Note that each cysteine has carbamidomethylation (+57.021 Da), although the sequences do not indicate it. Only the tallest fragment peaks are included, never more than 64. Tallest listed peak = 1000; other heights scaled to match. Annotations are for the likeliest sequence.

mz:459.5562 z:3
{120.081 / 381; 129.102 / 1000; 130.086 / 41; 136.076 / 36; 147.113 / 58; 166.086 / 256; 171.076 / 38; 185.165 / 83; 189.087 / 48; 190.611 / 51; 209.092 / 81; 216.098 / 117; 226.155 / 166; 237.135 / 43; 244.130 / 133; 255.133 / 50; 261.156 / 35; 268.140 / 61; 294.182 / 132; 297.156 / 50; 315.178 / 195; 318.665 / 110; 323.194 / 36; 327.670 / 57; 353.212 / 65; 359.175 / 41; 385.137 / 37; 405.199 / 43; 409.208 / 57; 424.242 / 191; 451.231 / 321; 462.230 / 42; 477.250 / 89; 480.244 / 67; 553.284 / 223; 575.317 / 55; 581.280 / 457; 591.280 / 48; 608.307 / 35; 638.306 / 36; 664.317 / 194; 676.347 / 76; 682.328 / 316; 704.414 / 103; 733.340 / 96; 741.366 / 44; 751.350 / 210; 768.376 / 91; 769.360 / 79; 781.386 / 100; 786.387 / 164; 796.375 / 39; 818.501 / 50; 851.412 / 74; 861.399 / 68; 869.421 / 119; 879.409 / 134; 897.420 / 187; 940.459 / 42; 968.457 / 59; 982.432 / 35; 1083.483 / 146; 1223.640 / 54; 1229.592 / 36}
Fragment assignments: [(166.09, "y1 +F"), (294.18, "y2 +K"), (409.21, "y3 +D"), (480.24, "y4 +A"), (608.31, "y5 +Q"), (638.31, "y11(2+)"), (315.18, "b3 +TGR"), (581.28, "b5 +HE"), (682.33, "b6 +T"), (769.36, "b7 +S"), (897.42, "b8 +Q"), (968.46, "b9 +A"), (1083.48, "b10 +D"), (591.28, "y5-NH3"), (664.32, "b6-H2O"), (751.35, "b7-H2O"), (879.41, "b8-H2O"), (553.28, "a5"), (741.37, "a7"), (869.42, "a8"), (940.46, "a9"), (171.08, "int(TS-H2O)"), (189.09, "int(TS)"), (216.10, "int(SQ)"), (244.13, "int(DK)"), (120.08, "immonium F")]
Candidate sequences:
* TGRHETSQADKF	99%
Calculated mass: 1375.6480 Da
Bonds covered: 9 of 11
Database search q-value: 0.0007
Organism: Caenorhabditis elegans
Observed mass: 1375.647 Da
Order taken from the database: G2-R3, H4-E5

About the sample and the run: Sample origin: Caenorhabditis elegans. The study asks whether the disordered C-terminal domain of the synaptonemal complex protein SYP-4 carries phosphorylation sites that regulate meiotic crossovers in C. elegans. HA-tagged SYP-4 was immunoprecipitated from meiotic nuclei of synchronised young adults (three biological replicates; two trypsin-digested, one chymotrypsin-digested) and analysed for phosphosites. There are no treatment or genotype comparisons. Sample conditions: strain: syp-4::ha(ie29); gfp::cosa-1(meIs8); genotype: HA-tagged SYP-4, GFP-tagged COSA-1; material: meiotic nuclei from germline; time: young adult (48 hours after L1); medium: peptone-enriched nematode growth medium with E. coli OP50; treatment: bait: anti-HA antibody (SYP-4::HA); extract: anti-HA immunoprecipitation, in-gel digestion. enzyme=chymotrypsin.